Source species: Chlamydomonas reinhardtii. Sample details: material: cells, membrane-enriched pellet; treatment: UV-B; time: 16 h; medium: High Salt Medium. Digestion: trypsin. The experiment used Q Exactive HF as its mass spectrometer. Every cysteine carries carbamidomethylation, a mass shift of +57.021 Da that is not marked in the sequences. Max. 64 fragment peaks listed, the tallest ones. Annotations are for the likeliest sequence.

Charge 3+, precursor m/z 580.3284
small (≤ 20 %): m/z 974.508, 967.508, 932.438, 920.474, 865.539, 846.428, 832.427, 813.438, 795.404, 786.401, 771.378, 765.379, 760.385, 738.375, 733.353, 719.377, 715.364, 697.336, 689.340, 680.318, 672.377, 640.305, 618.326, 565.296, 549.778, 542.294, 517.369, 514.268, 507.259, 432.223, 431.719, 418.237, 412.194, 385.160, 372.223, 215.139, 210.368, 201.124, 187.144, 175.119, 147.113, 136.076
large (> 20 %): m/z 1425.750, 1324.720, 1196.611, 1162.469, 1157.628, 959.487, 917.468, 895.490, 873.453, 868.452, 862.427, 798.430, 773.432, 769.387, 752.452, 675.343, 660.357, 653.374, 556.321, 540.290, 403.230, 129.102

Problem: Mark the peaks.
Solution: y1-H2O+ = 129.102, y1+ = 147.113, a2+ = 187.144, y2-NH3+ = 201.124, b2+ = 215.139, y5+ = 403.230, y6+ = 540.290, y7+ = 653.374, b12-NH3++ = 660.357, y8+ = 752.452, y16++ = 813.438, y9+ = 865.539, y12+ = 1196.611, y13+ = 1324.720, y14+ = 1425.750

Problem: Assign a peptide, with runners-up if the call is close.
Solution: ITVTKDDTIVLHGAGAK [very strong]